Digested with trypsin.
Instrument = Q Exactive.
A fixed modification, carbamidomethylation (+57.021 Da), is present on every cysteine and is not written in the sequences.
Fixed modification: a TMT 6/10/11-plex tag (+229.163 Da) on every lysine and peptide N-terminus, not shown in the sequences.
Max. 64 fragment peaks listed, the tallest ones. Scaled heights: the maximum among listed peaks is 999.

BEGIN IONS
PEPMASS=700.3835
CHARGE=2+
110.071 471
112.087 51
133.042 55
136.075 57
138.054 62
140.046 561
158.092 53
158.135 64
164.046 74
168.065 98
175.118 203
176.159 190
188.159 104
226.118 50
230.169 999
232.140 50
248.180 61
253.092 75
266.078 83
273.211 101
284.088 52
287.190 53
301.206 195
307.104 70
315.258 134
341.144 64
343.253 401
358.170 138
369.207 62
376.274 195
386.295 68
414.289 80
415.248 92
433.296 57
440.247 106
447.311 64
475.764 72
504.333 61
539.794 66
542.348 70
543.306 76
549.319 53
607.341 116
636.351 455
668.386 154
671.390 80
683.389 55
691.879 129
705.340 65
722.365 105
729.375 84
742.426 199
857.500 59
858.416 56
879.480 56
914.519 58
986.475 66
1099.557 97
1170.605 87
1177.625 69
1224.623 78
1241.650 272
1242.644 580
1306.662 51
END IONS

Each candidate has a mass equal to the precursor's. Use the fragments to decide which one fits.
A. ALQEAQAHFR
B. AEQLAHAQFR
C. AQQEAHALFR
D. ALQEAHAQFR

D.

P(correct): 99%
Peak annotations:
175.12 → y1+ +R
729.38 → y6+
858.42 → y7+ +E
986.48 → y8+ +Q
1099.56 → y9+ +L
301.21 → b1+ +A
414.29 → b2+ +L
542.35 → b3+ +Q
671.39 → b4+ +E
742.43 → b5+ +A
879.48 → b6+ +H
440.25 → b6++
475.76 → b7++ +A
539.79 → b8++ +Q
158.09 → y1-NH3+
273.21 → a1+
386.30 → a2+
110.07 → Imm-H
112.09 → Imm-R-NH3
230.17 → tag ion